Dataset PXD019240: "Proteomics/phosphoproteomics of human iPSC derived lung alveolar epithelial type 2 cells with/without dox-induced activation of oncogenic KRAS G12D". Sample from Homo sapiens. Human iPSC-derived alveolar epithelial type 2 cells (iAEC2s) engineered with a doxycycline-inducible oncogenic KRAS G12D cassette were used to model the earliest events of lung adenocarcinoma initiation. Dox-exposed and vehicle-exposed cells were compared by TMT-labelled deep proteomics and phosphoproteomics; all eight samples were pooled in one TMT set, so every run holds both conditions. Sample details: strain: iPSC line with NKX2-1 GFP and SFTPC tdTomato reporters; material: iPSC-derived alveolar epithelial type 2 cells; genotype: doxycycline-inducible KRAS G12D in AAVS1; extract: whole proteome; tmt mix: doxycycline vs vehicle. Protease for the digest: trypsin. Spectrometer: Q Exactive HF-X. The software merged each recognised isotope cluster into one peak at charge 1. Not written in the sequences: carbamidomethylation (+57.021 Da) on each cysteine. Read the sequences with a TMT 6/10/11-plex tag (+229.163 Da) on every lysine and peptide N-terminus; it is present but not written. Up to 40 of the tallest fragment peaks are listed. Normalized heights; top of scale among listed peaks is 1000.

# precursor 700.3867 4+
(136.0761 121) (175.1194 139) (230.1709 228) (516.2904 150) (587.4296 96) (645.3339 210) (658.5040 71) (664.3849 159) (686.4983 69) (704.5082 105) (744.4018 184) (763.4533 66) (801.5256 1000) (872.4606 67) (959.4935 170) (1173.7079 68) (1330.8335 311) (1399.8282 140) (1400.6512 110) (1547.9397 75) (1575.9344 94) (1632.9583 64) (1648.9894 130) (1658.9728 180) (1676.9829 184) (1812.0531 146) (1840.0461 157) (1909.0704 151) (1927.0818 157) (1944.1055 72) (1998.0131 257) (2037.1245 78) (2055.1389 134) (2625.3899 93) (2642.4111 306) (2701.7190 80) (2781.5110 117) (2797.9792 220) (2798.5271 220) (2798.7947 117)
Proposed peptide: KVN[+0.9840]GKDASSTYSQVENLNR
Estimated confidence: secure
Modified residues: deamidation on N3 | Chemical formula: C111[13C]12H203N30[15N]3O40 | Theoretical neutral mass: 2797.5179 Da | Cleavages seen: 12 of 18 | Protein's organism: Homo sapiens | Order not shown by the fragments: G4-D6, A7-S9, N16-N18
Annotation: b3 801.5256; b6 1330.8335; y16 1998.0131; cleaved tag 230.1709; p 2798.5271; y5 645.3339; y6 744.4018; b10 1676.9829; b10-18 1658.9728; y8 959.4935; b12 1927.0818; b11 1840.0461; b12-18 1909.0704; y4 516.2904; a11 1812.0531; y1 175.1194; b13 2055.1389; a10 1648.9894; immonium Y 136.0761; b1 587.4296; b9 1575.9344; b13-18 2037.1245; a9 1547.9397; a2 658.5040; b2 686.4983; y7 872.4606